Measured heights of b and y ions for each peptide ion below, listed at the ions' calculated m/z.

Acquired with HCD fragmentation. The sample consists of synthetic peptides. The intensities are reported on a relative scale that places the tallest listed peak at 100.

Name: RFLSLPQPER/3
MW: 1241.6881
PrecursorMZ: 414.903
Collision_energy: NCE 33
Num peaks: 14
175.1190 41 y1
201.1108 4 y3^2
304.1616 5 y2
304.1768 7 b2
313.6665 8 y5^2
401.2143 100 y3
417.2609 9 b3
470.2665 1 y8^2
504.2929 53 b4
529.2729 14 y4
617.3770 48 b5
626.3256 40 y5
714.4297 3 b6
842.4883 1 b7

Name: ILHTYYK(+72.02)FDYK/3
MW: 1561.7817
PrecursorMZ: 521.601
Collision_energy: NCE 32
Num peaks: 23
147.1128 46 y1
227.1754 4 b2
286.6394 11 y4^2
310.1761 100 y2
364.2343 25 b3
386.6974 7 y5^2
425.2031 37 y3
465.2820 18 b4
468.2291 2 y6^2
496.2660 3 b7^2
572.2715 69 y4
627.3137 1 b9^2
628.3453 31 b5
668.8140 4 y9^2
725.3561 7 y10^2
772.3876 46 y5
791.4086 18 b6
935.4509 15 y6
991.5247 3 b7
1098.5143 6 y7
1138.5931 1 b8
1199.5619 10 y8
1253.6201 1 b9

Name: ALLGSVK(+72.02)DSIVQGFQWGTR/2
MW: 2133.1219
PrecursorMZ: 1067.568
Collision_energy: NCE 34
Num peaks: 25
175.1190 21 y1
185.1284 32 b2
276.1666 6 y2
298.2125 7 b3
333.1881 29 y3
355.2340 8 b4
442.2660 9 b5
519.2674 30 y4
541.3344 5 b6
647.3260 27 y5
741.4505 3 b7
744.4089 2 b14^2
794.3944 16 y6
851.4158 72 y7
856.4775 3 b8
943.5095 4 b9
979.4744 76 y8
1078.5428 100 y9
1191.6270 34 y10
1278.6589 64 y11
1393.6859 84 y12
1593.8020 67 y13
1692.8704 14 y14
1779.9025 8 y15
1836.9238 11 y16

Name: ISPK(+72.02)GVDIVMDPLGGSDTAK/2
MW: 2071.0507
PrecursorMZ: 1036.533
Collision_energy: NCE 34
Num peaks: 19
147.1128 13 y1
201.1234 8 b2
218.1499 7 y2
298.1761 37 b3
319.1976 9 y3
434.2245 3 y4
521.2566 6 y5
578.2780 8 y6
635.2995 25 y7
654.3821 9 b6
845.4363 100 y9
936.4746 9 y18^2
960.4633 14 y10
1091.5038 24 y11
1190.5721 24 y12
1303.6562 10 y13
1418.6832 13 y14
1517.7516 3 y15
1574.7731 16 y16

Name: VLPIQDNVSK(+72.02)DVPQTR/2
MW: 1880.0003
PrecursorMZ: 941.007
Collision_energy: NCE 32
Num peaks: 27
175.1190 24 y1
213.1598 12 b2
276.1666 5 y2
310.2125 6 b3
404.2252 2 y3
423.2966 2 b4
501.2780 100 y4
551.3552 1 b5
600.3464 30 y5
715.3734 18 y6
729.8628 6 y12^2
780.4250 1 b7
834.9312 13 y14^2
853.9516 1 b15^2
879.4935 2 b8
891.4733 1 y15^2
915.4894 11 y7
966.5255 1 b9
1002.5214 44 y8
1101.5898 8 y9
1215.6328 17 y10
1281.6685 1 b11
1330.6598 17 y11
1380.7369 2 b12
1458.7183 23 y12
1571.8024 4 y13
1668.8551 8 y14

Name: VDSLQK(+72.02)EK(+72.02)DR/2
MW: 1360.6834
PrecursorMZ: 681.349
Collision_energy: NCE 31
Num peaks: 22
175.1190 42 y1
215.1026 52 b2
290.1459 20 y2
302.1347 52 b3
372.2003 14 b6^2
410.2140 5 y5^2
415.2187 6 b4
474.2433 12 y6^2
490.2620 38 y3
530.7853 8 y7^2
543.2773 7 b5
574.3013 6 y8^2
619.3046 60 y4
631.8148 7 y9^2
743.3934 1 b6
819.4207 100 y5
872.4360 1 b7
947.4792 73 y6
1060.5634 18 y7
1072.5521 1 b8
1147.5953 26 y8
1262.6223 19 y9

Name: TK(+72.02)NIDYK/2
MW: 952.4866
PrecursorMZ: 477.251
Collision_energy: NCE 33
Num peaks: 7
147.1128 100 y1
302.1711 32 b2
310.1761 60 y2
416.2140 12 b3
425.2031 13 y3
652.3301 32 y5
852.4462 11 y6

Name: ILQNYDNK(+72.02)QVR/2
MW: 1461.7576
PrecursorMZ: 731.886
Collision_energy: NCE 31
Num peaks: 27
175.1190 53 y1
227.1754 49 b2
274.1874 26 y2
355.2340 24 b3
358.7061 1 y5^2
402.2459 28 y3
416.2196 1 y6^2
469.2769 6 b4
497.7513 3 y7^2
531.2667 1 b8^2
554.7727 1 y8^2
602.3621 19 y4
618.8020 6 y9^2
632.3402 1 b5
644.8303 1 b10^2
675.3441 4 y10^2
716.4050 53 y5
747.3672 1 b6
831.4319 70 y6
861.4101 1 b7
994.4952 46 y7
1061.5262 1 b8
1108.5382 100 y8
1189.5848 1 b9
1236.5967 46 y9
1288.6532 1 b10
1349.6808 4 y10

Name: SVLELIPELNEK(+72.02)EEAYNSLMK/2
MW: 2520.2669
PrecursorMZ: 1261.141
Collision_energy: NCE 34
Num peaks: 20
147.1128 13 y1
187.1077 35 b2
278.1533 8 y2
300.1918 53 b3
429.2344 100 b4
478.2694 10 y4
542.3184 38 b5
592.3123 16 y5
655.4025 4 b6
755.3756 16 y6
826.4128 21 y7
881.4979 3 b8
933.9431 4 y15^2
955.4553 16 y8
1084.4979 19 y9
1284.6140 15 y10
1413.6566 5 y11
1527.6996 7 y12
1640.7836 5 y13
1866.8790 39 y15

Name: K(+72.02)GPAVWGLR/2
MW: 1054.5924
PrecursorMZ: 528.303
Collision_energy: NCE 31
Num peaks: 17
175.1190 66 y1
258.1448 33 b2
288.2030 4 y2
345.2245 23 y3
351.2083 1 y6^2
355.1976 7 b3
399.7347 58 y7^2
426.2347 10 b4
428.2454 4 y8^2
525.3031 5 b5
531.3038 60 y4
630.3722 27 y5
701.4093 20 y6
711.3824 1 b6
798.4621 100 y7
855.4835 75 y8
881.4880 1 b8

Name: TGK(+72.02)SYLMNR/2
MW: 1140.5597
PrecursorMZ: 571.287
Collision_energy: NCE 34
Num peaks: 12
159.0764 5 b2
175.1190 27 y1
289.1619 8 y2
359.1925 22 b3
420.2024 16 y3
446.2245 3 b4
492.2526 3 y7^2
533.2864 20 y4
696.3497 34 y5
783.3818 100 y6
983.4979 12 y7
1040.5193 9 y8

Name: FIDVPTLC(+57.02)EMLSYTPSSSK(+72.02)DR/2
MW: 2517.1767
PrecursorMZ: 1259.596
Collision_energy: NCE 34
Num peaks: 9
175.1190 49 y1
261.1598 30 b2
376.1867 100 b3
848.4108 77 y7
949.4585 28 y8
1112.5219 35 y9
1199.5538 63 y10
1312.6379 21 y11
1443.6785 20 y12